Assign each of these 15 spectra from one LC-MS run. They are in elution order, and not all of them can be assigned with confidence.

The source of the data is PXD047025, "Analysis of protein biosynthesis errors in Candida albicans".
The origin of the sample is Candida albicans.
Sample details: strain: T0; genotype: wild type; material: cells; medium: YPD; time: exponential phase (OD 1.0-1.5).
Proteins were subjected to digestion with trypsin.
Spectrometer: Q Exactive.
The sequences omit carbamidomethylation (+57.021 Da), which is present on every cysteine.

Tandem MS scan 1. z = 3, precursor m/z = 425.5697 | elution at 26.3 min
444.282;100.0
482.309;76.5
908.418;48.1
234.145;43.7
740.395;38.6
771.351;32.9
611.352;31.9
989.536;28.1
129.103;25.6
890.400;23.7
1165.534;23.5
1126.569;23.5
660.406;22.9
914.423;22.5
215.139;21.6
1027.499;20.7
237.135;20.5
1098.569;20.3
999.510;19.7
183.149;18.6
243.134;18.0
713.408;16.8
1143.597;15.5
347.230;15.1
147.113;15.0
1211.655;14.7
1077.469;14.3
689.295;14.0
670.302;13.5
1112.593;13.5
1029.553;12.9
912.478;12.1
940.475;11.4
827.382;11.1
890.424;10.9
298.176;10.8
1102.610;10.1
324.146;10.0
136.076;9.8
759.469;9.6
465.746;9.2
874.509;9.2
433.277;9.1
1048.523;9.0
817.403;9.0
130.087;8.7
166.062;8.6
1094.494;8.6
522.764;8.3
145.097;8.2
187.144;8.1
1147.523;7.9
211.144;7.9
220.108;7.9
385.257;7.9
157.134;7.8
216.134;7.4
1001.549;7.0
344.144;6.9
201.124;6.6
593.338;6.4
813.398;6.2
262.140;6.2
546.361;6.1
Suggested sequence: ATLDDVNIKTGK
Probability correct: 90%
Runners-up: none found
Molecular formula: C54H95N15O20 | Monoisotopic mass: 1273.6878 Da | Precursor error: -0.4 ppm | Explained intensity: 14% | Protein's organism: Candida albicans | Measured neutral mass: 1273.687 Da | Order not shown by the fragments: A1-T2, K9-G11
Ions assigned:
| m/z | ion |
|---|---|
| 147.11 | y1+ |
| 433.28 | y4+ |
| 546.36 | y5+ |
| 660.41 | y6+ |
| 759.47 | y7+ |
| 874.51 | y8+ |
| 989.54 | y9+ |
| 1102.61 | y10+ |
| 129.10 | y1-H2O+ |
| 130.09 | y1-NH3+ |
| 145.10 | a2+ |
Probable second peptide in the scan: VHADHEKIVNIPISK, 4+, precursor 425.74. Ions: y2+ 234.15, b2+ 237.14, y3+ 347.23, y4+ 444.28, b9+ 1029.55, b10+ 1143.60

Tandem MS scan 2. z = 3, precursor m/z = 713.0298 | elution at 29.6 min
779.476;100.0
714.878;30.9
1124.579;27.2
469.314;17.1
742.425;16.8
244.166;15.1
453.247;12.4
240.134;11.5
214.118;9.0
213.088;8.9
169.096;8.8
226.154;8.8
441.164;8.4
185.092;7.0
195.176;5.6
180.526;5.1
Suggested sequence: ETPAAAAAATSASEEPAAAPKPK
Probability correct: 60%
Runners-up: none found
Measured neutral mass: 2136.068 Da
Ions assigned:
| m/z | ion |
|---|---|
| 244.17 | y2+ |
| 469.31 | y4+ |
| 779.48 | y8+ |
| 1124.58 | y11+ |
| 226.15 | y2-H2O+ |
| 213.09 | b2-H2O+ |
| 169.10 | internal-PA |
| 214.12 | internal-AAA |
| 240.13 | internal-PAA |
| 453.25 | internal-PAAAAA |

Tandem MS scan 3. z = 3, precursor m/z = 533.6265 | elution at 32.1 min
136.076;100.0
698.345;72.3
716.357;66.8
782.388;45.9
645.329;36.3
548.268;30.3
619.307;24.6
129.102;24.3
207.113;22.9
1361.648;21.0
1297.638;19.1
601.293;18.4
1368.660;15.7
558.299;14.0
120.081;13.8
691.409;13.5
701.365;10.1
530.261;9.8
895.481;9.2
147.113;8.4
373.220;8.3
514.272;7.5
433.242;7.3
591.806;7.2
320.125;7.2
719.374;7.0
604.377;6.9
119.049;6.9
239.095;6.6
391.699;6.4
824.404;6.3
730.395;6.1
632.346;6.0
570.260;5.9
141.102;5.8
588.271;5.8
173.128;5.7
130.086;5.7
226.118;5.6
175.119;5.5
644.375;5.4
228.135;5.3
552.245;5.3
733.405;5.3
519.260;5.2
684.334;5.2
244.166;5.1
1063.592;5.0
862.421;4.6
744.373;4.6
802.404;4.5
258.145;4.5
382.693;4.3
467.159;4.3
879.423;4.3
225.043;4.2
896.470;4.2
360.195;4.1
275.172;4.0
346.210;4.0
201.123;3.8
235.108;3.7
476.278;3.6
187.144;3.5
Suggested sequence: NKFFGSGGLSSTIRK
Probability correct: 60%
Runners-up: none found
Measured neutral mass: 1597.858 Da
Ions assigned:
| m/z | ion |
|---|---|
| 147.11 | y1+ |
| 604.38 | y5+ |
| 691.41 | y6+ |
| 346.21 | y6++ |
| 129.10 | y1-H2O+ |
| 130.09 | y1-NH3+ |
| 226.12 | b2-NH3+ |
| 120.08 | imm(F) |

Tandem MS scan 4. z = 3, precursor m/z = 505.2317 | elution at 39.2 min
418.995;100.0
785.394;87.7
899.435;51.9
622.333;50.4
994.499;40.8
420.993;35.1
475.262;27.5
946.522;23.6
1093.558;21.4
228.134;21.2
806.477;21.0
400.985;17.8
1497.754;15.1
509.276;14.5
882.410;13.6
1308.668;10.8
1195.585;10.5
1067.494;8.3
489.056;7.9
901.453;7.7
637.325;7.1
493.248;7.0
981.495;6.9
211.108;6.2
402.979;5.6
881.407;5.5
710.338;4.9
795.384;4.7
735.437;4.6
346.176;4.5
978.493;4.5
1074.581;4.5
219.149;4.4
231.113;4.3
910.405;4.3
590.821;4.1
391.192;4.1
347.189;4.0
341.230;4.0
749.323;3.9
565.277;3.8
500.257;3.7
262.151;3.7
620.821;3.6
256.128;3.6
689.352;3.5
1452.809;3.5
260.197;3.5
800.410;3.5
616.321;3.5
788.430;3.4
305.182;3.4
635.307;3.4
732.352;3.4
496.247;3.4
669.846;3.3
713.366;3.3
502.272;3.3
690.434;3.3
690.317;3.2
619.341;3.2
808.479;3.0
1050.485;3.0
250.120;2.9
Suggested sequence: GKDNFADEFVDEK
Probability correct: 60%
Runners-up: none found
Measured neutral mass: 1512.673 Da
Ions assigned:
| m/z | ion |
|---|---|
| 637.33 | y5+ |
| 749.32 | y6-NH3+ |

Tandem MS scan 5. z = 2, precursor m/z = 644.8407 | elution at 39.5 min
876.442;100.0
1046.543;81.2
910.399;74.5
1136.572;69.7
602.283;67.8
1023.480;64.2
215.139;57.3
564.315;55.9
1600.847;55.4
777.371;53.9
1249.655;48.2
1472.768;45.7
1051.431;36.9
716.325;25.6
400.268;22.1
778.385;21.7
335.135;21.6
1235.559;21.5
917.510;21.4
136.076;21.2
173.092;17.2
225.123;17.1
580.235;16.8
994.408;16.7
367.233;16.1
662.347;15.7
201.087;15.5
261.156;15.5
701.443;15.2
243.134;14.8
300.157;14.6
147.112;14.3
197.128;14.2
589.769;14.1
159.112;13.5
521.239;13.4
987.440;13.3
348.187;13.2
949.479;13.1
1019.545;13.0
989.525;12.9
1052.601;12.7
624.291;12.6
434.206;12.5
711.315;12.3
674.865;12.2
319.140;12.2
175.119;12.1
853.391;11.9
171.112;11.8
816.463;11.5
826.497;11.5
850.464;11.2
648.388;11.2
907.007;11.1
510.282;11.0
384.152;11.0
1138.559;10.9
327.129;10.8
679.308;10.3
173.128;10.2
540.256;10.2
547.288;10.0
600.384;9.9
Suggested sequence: EIGLVDNSLSNK
Probability correct: 99%
Runners-up: none found
Molecular formula: C54H93N15O21 | Monoisotopic mass: 1287.6670 Da | Precursor error: -0.2 ppm | Explained intensity: 27% | Protein's organism: Candida albicans | Measured neutral mass: 1287.667 Da | Order not shown by the fragments: E1-I2, N7-L9
Ions assigned:
| m/z | ion |
|---|---|
| 147.11 | y1+ |
| 261.16 | y2+ |
| 348.19 | y3+ |
| 662.35 | y6+ |
| 777.37 | y7+ |
| 876.44 | y8+ |
| 989.53 | y9+ |
| 1046.54 | y10+ |
| 243.13 | b2+ |
| 300.16 | b3+ |
| 225.12 | b2-H2O+ |
| 215.14 | a2+ |

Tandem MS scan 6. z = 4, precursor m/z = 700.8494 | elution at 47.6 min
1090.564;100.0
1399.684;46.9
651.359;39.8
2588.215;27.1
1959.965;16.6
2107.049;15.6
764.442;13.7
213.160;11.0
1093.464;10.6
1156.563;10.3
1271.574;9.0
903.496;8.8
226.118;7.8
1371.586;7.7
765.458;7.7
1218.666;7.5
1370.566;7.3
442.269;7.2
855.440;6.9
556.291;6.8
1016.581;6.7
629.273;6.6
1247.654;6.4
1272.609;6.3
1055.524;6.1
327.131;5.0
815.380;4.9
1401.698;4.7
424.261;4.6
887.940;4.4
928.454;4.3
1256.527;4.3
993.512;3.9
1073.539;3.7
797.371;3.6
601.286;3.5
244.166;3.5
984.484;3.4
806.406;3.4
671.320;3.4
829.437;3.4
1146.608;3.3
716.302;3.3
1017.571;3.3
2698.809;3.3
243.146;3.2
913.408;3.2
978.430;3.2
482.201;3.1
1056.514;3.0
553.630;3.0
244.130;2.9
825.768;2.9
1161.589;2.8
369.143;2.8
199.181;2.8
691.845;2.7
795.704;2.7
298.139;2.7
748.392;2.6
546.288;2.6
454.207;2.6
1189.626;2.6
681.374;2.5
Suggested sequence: VLAGSEHFSVYDYNKPNDIPEHLR
Probability correct: 90%
Runners-up: none found
Molecular formula: C126H186N34O39 | Monoisotopic mass: 2799.3616 Da | Precursor error: +2.4 ppm | Explained intensity: 45% | Protein's organism: Candida albicans | Measured neutral mass: 2799.368 Da | Order not shown by the fragments: V1-L2, A3-F8, V10-D12, Y13-N14, N17-D18, P20-R24
Ions assigned:
| m/z | ion |
|---|---|
| 651.36 | y5+ |
| 764.44 | y6+ |
| 993.51 | y8+ |
| 1090.56 | y9+ |
| 1218.67 | y10+ |
| 748.39 | y12++ |
| 1959.97 | y16+ |
| 2588.22 | y22+ |
| 213.16 | b2+ |
| 928.45 | b9+ |
| 1073.54 | y9-NH3+ |
| 243.15 | internal-NK |
| 327.13 | internal-PND |

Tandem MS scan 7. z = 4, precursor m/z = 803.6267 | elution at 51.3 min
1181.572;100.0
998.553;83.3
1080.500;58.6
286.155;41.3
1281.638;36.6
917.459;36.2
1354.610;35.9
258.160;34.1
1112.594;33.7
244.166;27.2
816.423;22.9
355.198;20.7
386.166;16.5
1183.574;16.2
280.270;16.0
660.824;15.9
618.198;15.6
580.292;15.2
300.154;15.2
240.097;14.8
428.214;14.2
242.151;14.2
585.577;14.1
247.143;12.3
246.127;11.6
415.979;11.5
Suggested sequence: VWEAVQPHFSTNENYEVTYTEEGKEPK
Probability correct: 60%
Runners-up: none found
Measured neutral mass: 3210.478 Da
Ions assigned:
| m/z | ion |
|---|---|
| 244.17 | y2+ |
| 917.46 | y8+ |
| 286.16 | b2+ |
| 1181.57 | b10+ |
| 355.20 | y3-H2O+ |
| 242.15 | y4-H2O++ |
| 258.16 | a2+ |
| 300.15 | internal-EAV |
| 428.21 | internal-EAVQ |

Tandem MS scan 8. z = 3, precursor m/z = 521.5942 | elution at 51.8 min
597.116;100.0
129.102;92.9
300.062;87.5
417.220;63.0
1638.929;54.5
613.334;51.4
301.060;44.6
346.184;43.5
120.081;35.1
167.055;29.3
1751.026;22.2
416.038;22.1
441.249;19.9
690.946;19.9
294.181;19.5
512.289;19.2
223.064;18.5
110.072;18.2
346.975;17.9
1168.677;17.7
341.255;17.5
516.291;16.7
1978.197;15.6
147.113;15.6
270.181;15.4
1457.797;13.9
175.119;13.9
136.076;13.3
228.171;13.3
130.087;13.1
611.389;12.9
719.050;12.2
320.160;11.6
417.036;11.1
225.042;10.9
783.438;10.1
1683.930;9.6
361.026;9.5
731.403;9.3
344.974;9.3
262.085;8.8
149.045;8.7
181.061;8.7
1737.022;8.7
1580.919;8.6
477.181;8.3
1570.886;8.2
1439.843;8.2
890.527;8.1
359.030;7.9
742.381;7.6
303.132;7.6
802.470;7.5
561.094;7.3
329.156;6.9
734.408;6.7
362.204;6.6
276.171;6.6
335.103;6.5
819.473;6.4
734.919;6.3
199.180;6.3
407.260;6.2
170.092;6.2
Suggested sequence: NM(+15.99)FKNEGITAFFK
Probability correct: 99%
Runners-up: none found
Molecular formula: C72H107N17O20S | Monoisotopic mass: 1561.7599 Da | Precursor error: +0.6 ppm | Explained intensity: 24% | Protein's organism: Candida albicans | Measured neutral mass: 1561.761 Da | Order not shown by the fragments: N1-M2, F3-E6, G7-I8
Ions assigned:
| m/z | ion |
|---|---|
| 147.11 | y1+ |
| 294.18 | y2+ |
| 441.25 | y3+ |
| 512.29 | y4+ |
| 613.33 | y5+ |
| 783.44 | y7+ |
| 262.09 | b2+ |
| 129.10 | y1-H2O+ |
| 130.09 | y1-NH3+ |
| 276.17 | y2-H2O+ |
| 120.08 | imm(F) |

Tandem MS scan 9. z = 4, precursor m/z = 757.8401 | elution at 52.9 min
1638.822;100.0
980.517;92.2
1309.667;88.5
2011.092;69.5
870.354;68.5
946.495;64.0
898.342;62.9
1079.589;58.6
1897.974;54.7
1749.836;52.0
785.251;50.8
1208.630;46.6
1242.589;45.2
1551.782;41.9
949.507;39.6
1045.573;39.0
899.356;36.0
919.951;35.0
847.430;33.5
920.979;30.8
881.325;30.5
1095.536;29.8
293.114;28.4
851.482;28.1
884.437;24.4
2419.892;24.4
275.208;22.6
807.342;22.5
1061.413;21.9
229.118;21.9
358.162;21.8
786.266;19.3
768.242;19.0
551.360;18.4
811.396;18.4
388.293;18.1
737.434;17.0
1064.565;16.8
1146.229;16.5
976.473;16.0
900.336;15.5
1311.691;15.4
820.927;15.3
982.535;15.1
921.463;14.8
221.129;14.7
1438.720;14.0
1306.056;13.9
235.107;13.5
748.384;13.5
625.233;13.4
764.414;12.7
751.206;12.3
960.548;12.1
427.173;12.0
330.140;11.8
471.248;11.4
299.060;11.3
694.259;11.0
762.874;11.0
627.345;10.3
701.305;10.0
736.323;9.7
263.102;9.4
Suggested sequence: NNSGHDCIYEAESGGQTEVENWYLKK
Probability correct: 99%
Runners-up: none found
Molecular formula: C129H190N36O47S | Monoisotopic mass: 3027.3305 Da | Precursor error: +0.3 ppm | Explained intensity: 52% | Protein's organism: Candida albicans | Measured neutral mass: 3027.331 Da | Order not shown by the fragments: N1-D6, G14-Q16
Ions assigned:
| m/z | ion |
|---|---|
| 275.21 | y2+ |
| 388.29 | y3+ |
| 551.36 | y4+ |
| 737.43 | y5+ |
| 851.48 | y6+ |
| 980.52 | y7+ |
| 1079.59 | y8+ |
| 1208.63 | y9+ |
| 1309.67 | y10+ |
| 1551.78 | y13+ |
| 1638.82 | y14+ |
| 884.44 | y15++ |
| 919.95 | y16++ |
| 625.23 | b6+ |
| 785.25 | b7+ |
| 898.34 | b8+ |
| 1061.41 | b9+ |
| 811.40 | y14-NH3++ |
| 1749.84 | y15-H2O+ |
| 768.24 | b7-NH3+ |
| 881.33 | b8-NH3+ |
| 870.35 | a8+ |
| 293.11 | internal-YE |
| 330.14 | internal-SGGQ |
Probable second peptide in the scan: DIEIVVEQTQVSR, 2+, precursor 758.40. Ions: b2+ 229.12, b3+ 358.16, b4+ 471.25, y7+ 847.43, y8+ 946.50

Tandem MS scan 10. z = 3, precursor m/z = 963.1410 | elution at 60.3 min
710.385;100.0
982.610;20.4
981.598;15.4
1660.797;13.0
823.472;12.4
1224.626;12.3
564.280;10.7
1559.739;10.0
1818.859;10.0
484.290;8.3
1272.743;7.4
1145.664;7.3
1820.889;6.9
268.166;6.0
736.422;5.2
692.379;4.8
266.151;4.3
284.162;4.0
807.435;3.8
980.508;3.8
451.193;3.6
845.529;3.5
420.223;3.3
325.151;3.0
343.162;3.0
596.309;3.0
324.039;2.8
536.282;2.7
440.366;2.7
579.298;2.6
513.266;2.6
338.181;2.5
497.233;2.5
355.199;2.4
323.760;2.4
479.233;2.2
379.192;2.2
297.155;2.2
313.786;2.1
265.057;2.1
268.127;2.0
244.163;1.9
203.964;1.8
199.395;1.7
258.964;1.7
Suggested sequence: ASSPVATGPSTISATGYDTNWIPESHLK
Probability correct: 90%
Runners-up: none found
Molecular formula: C127H195N33O44 | Monoisotopic mass: 2886.4036 Da | Precursor error: -0.8 ppm | Explained intensity: 66% | Protein's organism: Candida albicans | Measured neutral mass: 2886.401 Da | Order not shown by the fragments: A1-P4, V5-A6, T7-I12, S13-A14, G16-D18, T19-W21, P23-E24, S25-K28
Ions assigned:
| m/z | ion |
|---|---|
| 484.29 | y4+ |
| 710.39 | y6+ |
| 823.47 | y7+ |
| 1224.63 | y10+ |
| 1559.74 | y13+ |
| 1660.80 | y14+ |
| 1818.86 | y16+ |
| 343.16 | b4+ |
| 513.27 | b6+ |
| 692.38 | y6-H2O+ |
| 325.15 | b4-H2O+ |
| 596.31 | b7-H2O+ |
| 266.15 | internal-SPV-H2O |
| 268.17 | internal-PVA |
| 284.16 | internal-SPV |
| 338.18 | internal-SHL |
| 355.20 | internal-SPVA |
| 451.19 | internal-PESH |
| 564.28 | internal-PESHL |

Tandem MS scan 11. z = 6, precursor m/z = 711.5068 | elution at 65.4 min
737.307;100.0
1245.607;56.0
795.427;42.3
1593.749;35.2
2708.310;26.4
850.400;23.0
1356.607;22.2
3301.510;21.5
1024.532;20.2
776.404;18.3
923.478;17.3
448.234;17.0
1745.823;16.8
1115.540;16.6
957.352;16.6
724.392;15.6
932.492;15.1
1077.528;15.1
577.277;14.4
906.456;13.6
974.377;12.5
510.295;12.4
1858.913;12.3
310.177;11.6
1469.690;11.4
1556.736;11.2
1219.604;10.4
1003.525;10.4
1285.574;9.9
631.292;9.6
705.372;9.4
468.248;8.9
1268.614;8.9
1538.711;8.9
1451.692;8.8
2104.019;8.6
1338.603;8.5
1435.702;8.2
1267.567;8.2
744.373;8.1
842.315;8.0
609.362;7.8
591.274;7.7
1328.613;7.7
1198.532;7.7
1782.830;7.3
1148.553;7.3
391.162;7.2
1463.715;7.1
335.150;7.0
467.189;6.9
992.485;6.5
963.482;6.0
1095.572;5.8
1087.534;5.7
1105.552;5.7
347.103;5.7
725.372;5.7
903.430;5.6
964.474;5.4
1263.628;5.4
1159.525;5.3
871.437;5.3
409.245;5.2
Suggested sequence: HVDDSSSNDKLSALSPELQQEFKDPNHPANLICELCR
Probability correct: 99%
Runners-up: none found
Molecular formula: C179H283N53O64S2 | Monoisotopic mass: 4262.9961 Da | Precursor error: +0.2 ppm | Explained intensity: 57% | Protein's organism: Candida albicans | Measured neutral mass: 4262.997 Da | Order not shown by the fragments: H1-D4, S5-N8, K10-L11, P16-E17, L18-E21, F22-D24, P25-H27, C36-R37
Ions assigned:
| m/z | ion |
|---|---|
| 335.15 | y2+ |
| 448.23 | y3+ |
| 577.28 | y4+ |
| 737.31 | y5+ |
| 850.40 | y6+ |
| 963.48 | y7+ |
| 1077.53 | y8+ |
| 1148.55 | y9+ |
| 1245.61 | y10+ |
| 1593.75 | y13+ |
| 992.49 | y16++ |
| 2708.31 | y22+ |
| 903.43 | y22+++ |
| 467.19 | b4+ |
| 842.32 | b8+ |
| 957.35 | b9+ |
| 1198.53 | b11+ |
| 1285.57 | b12+ |
| 1356.61 | b13+ |
| 1469.69 | b14+ |
| 1556.74 | b15+ |
| 1782.83 | b17+ |
| 3301.51 | b30+ |
| 1267.57 | b12-H2O+ |
| 1338.60 | b13-H2O+ |
| 1451.69 | b14-H2O+ |
| 1538.71 | b15-H2O+ |
| 1328.61 | a13+ |
| 468.25 | internal-PELQ |
| 631.29 | internal-PNHPAN |

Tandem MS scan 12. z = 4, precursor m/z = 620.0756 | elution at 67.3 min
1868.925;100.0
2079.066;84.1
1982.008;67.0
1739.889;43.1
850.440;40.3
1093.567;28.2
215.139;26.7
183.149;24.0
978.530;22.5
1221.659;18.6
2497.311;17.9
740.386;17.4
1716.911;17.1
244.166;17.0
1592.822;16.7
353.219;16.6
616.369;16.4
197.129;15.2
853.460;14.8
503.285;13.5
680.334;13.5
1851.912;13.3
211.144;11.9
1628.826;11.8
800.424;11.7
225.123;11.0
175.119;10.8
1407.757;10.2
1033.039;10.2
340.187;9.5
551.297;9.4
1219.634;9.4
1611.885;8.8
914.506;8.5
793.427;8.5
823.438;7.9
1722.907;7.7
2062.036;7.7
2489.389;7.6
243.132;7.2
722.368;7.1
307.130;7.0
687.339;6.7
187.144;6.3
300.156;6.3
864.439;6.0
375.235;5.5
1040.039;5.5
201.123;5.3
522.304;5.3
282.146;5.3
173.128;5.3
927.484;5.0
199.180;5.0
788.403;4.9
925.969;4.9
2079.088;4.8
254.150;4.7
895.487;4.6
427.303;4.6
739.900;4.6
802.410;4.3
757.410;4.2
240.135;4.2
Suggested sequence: EIGVPLEFNAWKDKGIENYVR
Probability correct: 99%
Runners-up: none found
Molecular formula: C114H173N29O33 | Monoisotopic mass: 2476.2751 Da | Precursor error: -0.7 ppm | Explained intensity: 68% | Protein's organism: Candida albicans | Measured neutral mass: 2476.273 Da | Order not shown by the fragments: E1-I2, N18-V20
Ions assigned:
| m/z | ion |
|---|---|
| 175.12 | y1+ |
| 551.30 | y4+ |
| 680.33 | y5+ |
| 793.43 | y6+ |
| 850.44 | y7+ |
| 978.53 | y8+ |
| 1093.57 | y9+ |
| 1221.66 | y10+ |
| 1407.76 | y11+ |
| 739.90 | y12++ |
| 1592.82 | y13+ |
| 1739.89 | y14+ |
| 1868.93 | y15+ |
| 1982.01 | y16+ |
| 2079.07 | y17+ |
| 1040.04 | y17++ |
| 243.13 | b2+ |
| 300.16 | b3+ |
| 788.40 | y13-NH3++ |
| 1851.91 | y15-NH3+ |
| 925.97 | y15-H2O++ |
| 2062.04 | y17-NH3+ |
| 225.12 | b2-H2O+ |
| 282.15 | b3-H2O+ |
| 215.14 | a2+ |
| 183.15 | internal-PL-CO |
| 197.13 | internal-VP |
| 211.14 | internal-PL |
| 254.15 | internal-GVP |
| 340.19 | internal-PLE |

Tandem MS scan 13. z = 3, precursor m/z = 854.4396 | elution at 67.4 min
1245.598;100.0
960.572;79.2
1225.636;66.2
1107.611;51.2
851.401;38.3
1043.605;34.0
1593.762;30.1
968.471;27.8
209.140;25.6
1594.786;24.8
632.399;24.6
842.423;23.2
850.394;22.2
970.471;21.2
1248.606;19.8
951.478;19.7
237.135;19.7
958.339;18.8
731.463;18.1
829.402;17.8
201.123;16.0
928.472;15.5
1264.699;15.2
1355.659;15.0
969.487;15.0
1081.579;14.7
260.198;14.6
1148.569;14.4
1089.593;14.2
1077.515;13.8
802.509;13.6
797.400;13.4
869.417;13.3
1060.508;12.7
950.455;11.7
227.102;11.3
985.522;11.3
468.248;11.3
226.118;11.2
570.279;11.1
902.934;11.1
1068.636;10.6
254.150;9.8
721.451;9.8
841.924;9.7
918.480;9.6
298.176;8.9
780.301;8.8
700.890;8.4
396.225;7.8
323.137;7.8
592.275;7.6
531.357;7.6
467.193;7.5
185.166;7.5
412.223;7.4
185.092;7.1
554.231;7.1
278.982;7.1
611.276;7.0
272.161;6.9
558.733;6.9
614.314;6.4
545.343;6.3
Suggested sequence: M(+15.99)KDYTITVLGCGVM(+15.99)GTAVTSAILK
Probability correct: 99%
Runners-up: none found
Molecular formula: C110H189N27O36S3 | Monoisotopic mass: 2560.2951 Da | Precursor error: +0.7 ppm | Explained intensity: 32% | Protein's organism: Candida albicans | Measured neutral mass: 2560.297 Da | Order not shown by the fragments: M1-Y4, T5-T7, G10-G12, G15-T16, S20-I22, L23-K24
Ions assigned:
| m/z | ion |
|---|---|
| 260.20 | y2+ |
| 531.36 | y5+ |
| 632.40 | y6+ |
| 731.46 | y7+ |
| 802.51 | y8+ |
| 960.57 | y10+ |
| 1107.61 | y11+ |
| 554.23 | b4+ |
| 869.42 | b7+ |
| 968.47 | b8+ |
| 1081.58 | b9+ |
| 1355.66 | b12+ |
| 1089.59 | y11-H2O+ |
| 851.40 | b7-H2O+ |
| 950.46 | b8-H2O+ |
| 254.15 | internal-TAV-H2O |
| 272.16 | internal-TAV |

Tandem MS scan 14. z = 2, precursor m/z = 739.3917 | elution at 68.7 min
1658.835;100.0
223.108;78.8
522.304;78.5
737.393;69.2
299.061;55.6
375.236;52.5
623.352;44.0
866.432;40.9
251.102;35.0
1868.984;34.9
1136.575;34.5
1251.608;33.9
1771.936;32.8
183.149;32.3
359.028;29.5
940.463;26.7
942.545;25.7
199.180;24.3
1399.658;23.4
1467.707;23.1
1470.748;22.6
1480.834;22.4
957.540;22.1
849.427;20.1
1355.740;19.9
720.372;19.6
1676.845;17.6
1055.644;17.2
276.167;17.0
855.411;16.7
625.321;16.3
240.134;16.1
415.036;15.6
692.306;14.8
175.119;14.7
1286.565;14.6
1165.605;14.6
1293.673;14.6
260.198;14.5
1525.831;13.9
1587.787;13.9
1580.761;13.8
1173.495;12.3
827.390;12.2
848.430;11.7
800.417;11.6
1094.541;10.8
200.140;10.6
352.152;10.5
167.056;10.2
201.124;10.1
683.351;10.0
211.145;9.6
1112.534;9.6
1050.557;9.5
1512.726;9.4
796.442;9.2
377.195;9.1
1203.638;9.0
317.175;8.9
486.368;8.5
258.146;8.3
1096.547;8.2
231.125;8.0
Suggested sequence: IIDPVLSDYLDSK
Probability correct: 90%
Runners-up: none found
Molecular formula: C67H108N14O23 | Monoisotopic mass: 1476.7712 Da | Precursor error: -1.6 ppm | Explained intensity: 10% | Protein's organism: Candida albicans | Measured neutral mass: 1476.769 Da | Order not shown by the fragments: P4-V5, S7-D8, Y9-K13
Ions assigned:
| m/z | ion |
|---|---|
| 625.32 | y5+ |
| 827.39 | y7+ |
| 940.46 | y8+ |
| 1136.58 | y10+ |
| 1251.61 | y11+ |
| 199.18 | a2+ |

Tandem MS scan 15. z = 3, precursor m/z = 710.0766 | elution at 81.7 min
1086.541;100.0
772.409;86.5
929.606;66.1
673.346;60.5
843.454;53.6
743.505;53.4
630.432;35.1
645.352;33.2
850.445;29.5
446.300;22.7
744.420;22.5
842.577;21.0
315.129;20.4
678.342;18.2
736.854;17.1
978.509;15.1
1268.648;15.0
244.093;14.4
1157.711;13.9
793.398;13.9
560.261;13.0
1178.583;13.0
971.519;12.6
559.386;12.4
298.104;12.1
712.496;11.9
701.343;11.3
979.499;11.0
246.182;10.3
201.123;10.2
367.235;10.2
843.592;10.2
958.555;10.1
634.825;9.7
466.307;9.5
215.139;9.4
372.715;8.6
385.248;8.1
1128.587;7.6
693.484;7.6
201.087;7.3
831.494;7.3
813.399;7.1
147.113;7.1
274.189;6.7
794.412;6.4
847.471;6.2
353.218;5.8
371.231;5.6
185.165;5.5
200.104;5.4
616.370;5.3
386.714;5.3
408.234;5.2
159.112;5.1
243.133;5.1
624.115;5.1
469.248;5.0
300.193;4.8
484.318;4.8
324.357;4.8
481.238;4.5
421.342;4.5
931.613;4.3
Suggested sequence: SVRGCIVAQDLSVLALSIVK
Probability correct: 99%
Runners-up: none found
Molecular formula: C93H166N26O28S | Monoisotopic mass: 2127.2086 Da | Precursor error: -0.3 ppm | Explained intensity: 67% | Protein's organism: Candida albicans | Measured neutral mass: 2127.208 Da | Order not shown by the fragments: S1-C5, L14-A15, S17-I18
Ions assigned:
| m/z | ion |
|---|---|
| 147.11 | y1+ |
| 246.18 | y2+ |
| 446.30 | y4+ |
| 559.39 | y5+ |
| 743.51 | y7+ |
| 842.58 | y8+ |
| 929.61 | y9+ |
| 1157.71 | y11+ |
| 560.26 | b5+ |
| 673.35 | b6+ |
| 772.41 | b7+ |
| 386.71 | b7++ |
| 843.45 | b8+ |
| 971.52 | b9+ |
| 1086.54 | b10+ |
| 215.14 | y4-NH3++ |
| 1268.65 | b12-H2O+ |
| 634.83 | b12-H2O++ |
| 159.11 | a2+ |
| 645.35 | a6+ |
| 744.42 | a7+ |
| 200.10 | internal-AQ |
| 201.12 | internal-LS |
| 244.09 | internal-QD |
| 300.19 | internal-LSV |
| 315.13 | internal-AQD |
| 371.23 | internal-SVLA |
| 385.25 | internal-LALS |